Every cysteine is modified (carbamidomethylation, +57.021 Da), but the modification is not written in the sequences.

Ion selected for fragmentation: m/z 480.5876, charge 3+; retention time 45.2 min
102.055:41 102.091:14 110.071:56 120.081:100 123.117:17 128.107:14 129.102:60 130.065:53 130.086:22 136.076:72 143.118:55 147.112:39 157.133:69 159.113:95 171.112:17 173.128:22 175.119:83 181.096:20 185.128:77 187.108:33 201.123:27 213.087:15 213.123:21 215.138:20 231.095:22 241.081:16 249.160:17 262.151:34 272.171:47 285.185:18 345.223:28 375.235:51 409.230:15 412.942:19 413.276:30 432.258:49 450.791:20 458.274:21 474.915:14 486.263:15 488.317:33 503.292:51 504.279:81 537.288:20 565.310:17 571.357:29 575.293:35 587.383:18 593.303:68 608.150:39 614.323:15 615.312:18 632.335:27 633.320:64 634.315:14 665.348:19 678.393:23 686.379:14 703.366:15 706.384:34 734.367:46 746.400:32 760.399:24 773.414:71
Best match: RYVSSLTEEISR
Probability correct: 99%
PTMs: none | Elemental formula: C61H102N18O22 | Calculated mass: 1438.7416 Da | Intensity explained: 31% | Bond coverage: 7 of 11 | Source protein: Protein ERGIC-53 (Lman1, Q9D0F3) | Protein positions: 369-380 | Stretches of unproven order: R1-S5
Peak annotations:
- y1, 175.119
- y2, 262.151
- y3, 375.235
- y4, 504.279
- y5, 633.320
- y6, 734.367
- b5, 593.303
- b6, 706.384
- y4-H2O, 486.263
- y5-H2O, 615.312
- b5-H2O, 575.293
- a5, 565.310
- a6, 678.393
- precursor-NH3+++, 474.915
- Imm-E, 102.055
- Imm-Y, 136.076

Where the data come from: Organism: Mus musculus. Recorded for this sample: strain: C57BL/6; material: jejunum enterocytes. The proteins had been digested by trypsin. Fragmentation method: HCD.